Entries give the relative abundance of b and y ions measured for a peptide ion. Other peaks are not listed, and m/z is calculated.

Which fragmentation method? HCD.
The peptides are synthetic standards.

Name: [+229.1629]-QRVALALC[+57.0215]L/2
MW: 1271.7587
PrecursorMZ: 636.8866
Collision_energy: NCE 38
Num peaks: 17
132.102 90 y1
292.133 949 y2
342.721 140 b4²⁺
358.229 50 b1
399.263 310 b5²⁺
405.217 70 y3
434.782 999 b6²⁺
458.276 20 y8²⁺
491.324 809 b7²⁺
514.330 70 b2
571.339 629 b8²⁺
613.398 30 b3
684.435 80 b4
797.519 200 b5
868.557 589 b6
915.544 50 y8
981.641 380 b7

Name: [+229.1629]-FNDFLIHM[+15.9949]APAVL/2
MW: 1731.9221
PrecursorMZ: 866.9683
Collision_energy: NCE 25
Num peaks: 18
399.260 50 y4
470.297 20 y5
558.806 20 b7²⁺
606.308 30 b3
617.333 20 y6
632.323 90 b8²⁺
667.842 200 b9²⁺
716.368 20 b10²⁺
751.887 110 b11²⁺
754.392 20 y7
801.421 230 b12²⁺
867.476 999 y8
979.545 40 b6
980.560 10 y9
1116.604 30 b7
1127.628 10 y10
1263.639 20 b8
1334.677 30 b9

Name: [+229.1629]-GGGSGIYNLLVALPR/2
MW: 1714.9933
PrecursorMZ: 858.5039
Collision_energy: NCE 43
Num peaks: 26
175.119 500 y1
272.172 882 y2
287.192 244 b1
344.213 138 b2
385.256 170 y3
401.235 149 b3
456.293 234 y4
488.267 181 b4
545.288 584 b5
555.361 106 y5
658.372 999 b6
668.445 96 y6
781.529 53 y7
821.435 340 b7
895.572 42 y8
935.478 733 b8
1048.562 266 b9
1058.636 64 y9
1161.646 106 b10
1171.720 11 y10
1228.741 32 y11
1260.715 32 b11
1315.773 11 y12
1331.752 11 b12
1372.795 21 y13
1429.816 21 y14

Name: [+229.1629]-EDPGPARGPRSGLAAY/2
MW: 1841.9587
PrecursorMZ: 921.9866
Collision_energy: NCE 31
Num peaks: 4
474.240 140 b2
685.370 999 y14²⁺
742.884 20 y15²⁺
1369.734 20 y14

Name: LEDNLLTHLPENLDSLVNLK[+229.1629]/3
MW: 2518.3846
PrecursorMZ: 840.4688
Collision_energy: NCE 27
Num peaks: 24
243.134 50 b2
351.739 40 y4²⁺
358.161 30 b3
376.276 500 y1
472.204 30 b4
489.360 260 y2
585.288 40 b5
603.403 999 y3
695.354 110 b12²⁺
702.471 579 y4
735.922 40 y11²⁺
751.896 110 b13²⁺
809.410 140 b14²⁺
815.555 60 y5
852.926 220 b15²⁺
902.587 120 y6
909.468 60 b16²⁺
936.479 30 b8
959.002 30 b17²⁺
968.059 30 y15²⁺
1016.023 30 b18²⁺
1017.614 110 y7
1049.563 110 b9
1072.565 50 b19²⁺

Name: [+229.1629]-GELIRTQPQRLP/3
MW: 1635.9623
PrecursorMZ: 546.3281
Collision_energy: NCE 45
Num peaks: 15
116.071 60 y1
287.192 150 b1
369.716 30 y6²⁺
399.755 170 b5²⁺
416.234 999 b2
450.279 170 b6²⁺
513.314 110 y4
529.318 909 b3
554.833 80 y9²⁺
562.835 210 b8²⁺
610.367 190 y5
611.375 140 y10²⁺
642.402 270 b4
738.426 370 y6
839.473 110 y7

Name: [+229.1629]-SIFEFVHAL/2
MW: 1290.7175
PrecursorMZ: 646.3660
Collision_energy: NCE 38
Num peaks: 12
132.102 20 y1
203.139 30 y2
317.202 90 b1
340.198 340 y3
430.286 160 b2
439.266 20 y4
545.300 150 b7²⁺
577.355 150 b3
580.819 40 b8²⁺
706.397 829 b4
853.466 999 b5
952.534 609 b6

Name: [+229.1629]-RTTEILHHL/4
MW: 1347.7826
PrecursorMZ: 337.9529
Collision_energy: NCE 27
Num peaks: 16
132.102 50 y1
193.639 20 b1²⁺
203.614 20 y3²⁺
244.163 10 b2²⁺
260.156 30 y4²⁺
269.161 290 y2
294.687 80 b3²⁺
359.208 999 b4²⁺
406.220 190 y3
415.750 250 b5²⁺
472.292 130 b6²⁺
519.304 60 y4
540.822 130 b7²⁺
717.409 50 b4
830.493 30 b5
943.577 90 b6

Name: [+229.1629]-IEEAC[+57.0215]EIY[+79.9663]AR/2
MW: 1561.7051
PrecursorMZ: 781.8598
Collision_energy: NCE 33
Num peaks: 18
175.119 999 y1
246.156 220 y2
343.254 739 b1
472.297 809 b2
489.186 190 y3
601.339 559 b3
602.270 539 y4
672.377 380 b4
731.312 80 y5
832.407 350 b5
891.343 180 y6
961.450 979 b6
962.380 589 y7
1074.534 480 b7
1091.423 230 y8
1220.465 380 y9
1317.564 240 b8
1388.601 420 b9

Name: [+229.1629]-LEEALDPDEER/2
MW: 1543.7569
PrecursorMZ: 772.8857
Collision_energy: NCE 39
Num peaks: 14
175.119 260 y1
304.162 260 y2
343.254 150 b1
433.204 340 y3
472.297 150 b2
548.231 20 y4
601.339 200 b3
645.284 999 y5
672.377 200 b4
760.311 10 y6
785.461 70 b5
900.488 350 b6
944.432 20 y8
1112.567 20 b8

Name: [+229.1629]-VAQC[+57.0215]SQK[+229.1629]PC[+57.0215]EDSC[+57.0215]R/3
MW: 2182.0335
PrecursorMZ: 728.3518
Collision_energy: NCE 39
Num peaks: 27
175.119 360 y1
329.239 410 b1
335.150 60 y2
400.276 210 b2
422.182 999 y3
462.171 20 y7²⁺
528.334 200 b3
537.209 150 y4
630.860 639 b7²⁺
640.800 90 y8²⁺
666.251 30 y5
688.365 110 b4
704.829 30 y9²⁺
748.345 90 y10²⁺
759.402 20 b9²⁺
775.397 80 b5
823.923 60 b10²⁺
826.282 50 y6
828.360 60 y11²⁺
881.437 360 b11²⁺
892.390 90 y12²⁺
903.456 100 b6
923.335 470 y7
924.953 40 b12²⁺
927.908 230 y13²⁺
1004.968 120 b13²⁺
1280.593 20 y8

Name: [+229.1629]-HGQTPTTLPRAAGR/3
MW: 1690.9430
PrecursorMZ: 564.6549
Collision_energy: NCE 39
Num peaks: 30
175.119 347 y1
184.118 32 b1²⁺
212.629 21 b2²⁺
232.140 32 y2
276.658 231 b3²⁺
303.178 53 y3
314.188 147 y6²⁺
327.182 158 b4²⁺
367.229 358 b1
370.730 74 y7²⁺
374.215 200 y4
375.708 42 b5²⁺
421.254 42 y8²⁺
424.251 116 b2
426.232 63 b6²⁺
476.756 42 b7²⁺
520.304 305 y10²⁺
533.298 32 b8²⁺
552.309 347 b3
570.828 126 y11²⁺
627.369 126 y6
634.857 63 y12²⁺
653.357 463 b4
659.875 42 b10²⁺
663.368 999 y13²⁺
750.410 84 b5
759.423 284 b13²⁺
851.457 42 b6
952.505 63 b7
1039.601 116 y10